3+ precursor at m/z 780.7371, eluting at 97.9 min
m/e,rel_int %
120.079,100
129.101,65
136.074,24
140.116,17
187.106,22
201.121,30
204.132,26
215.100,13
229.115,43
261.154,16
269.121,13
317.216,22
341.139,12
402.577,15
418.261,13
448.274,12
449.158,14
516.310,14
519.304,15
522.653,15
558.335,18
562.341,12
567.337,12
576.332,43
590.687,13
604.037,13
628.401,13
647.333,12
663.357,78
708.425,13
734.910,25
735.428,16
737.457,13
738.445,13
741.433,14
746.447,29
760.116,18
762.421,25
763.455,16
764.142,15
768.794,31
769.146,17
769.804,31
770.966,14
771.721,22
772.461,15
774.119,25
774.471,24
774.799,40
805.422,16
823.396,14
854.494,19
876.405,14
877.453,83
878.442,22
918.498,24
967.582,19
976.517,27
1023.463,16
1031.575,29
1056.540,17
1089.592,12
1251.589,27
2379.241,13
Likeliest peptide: LDFGELFKEGDLVDVSGTTIGK [firm]
Modified residues: none | Molecular formula: C105H166N24O36 | Monoisotopic mass: 2339.1897 Da | Matched intensity: 44% | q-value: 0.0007 | Residues whose order the peaks leave open: L1-D2, F3-D11, G21-K22
Fragment ions:
y2: 204.132
y3: 317.216
y4: 418.261
y5: 519.304
y6: 576.332
y7: 663.357
y8: 762.421
y9: 877.453
y10: 976.517
y11: 1089.592
y20++: 1056.540
b2: 229.115
b11: 1251.589
y1-H2O: 129.101
y2-NH3: 187.106
a2: 201.121
immonium F: 120.079

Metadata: Proteolytic enzyme: trypsin. Instrument used: Orbitrap Exploris 480. Fragmentation used: HCD.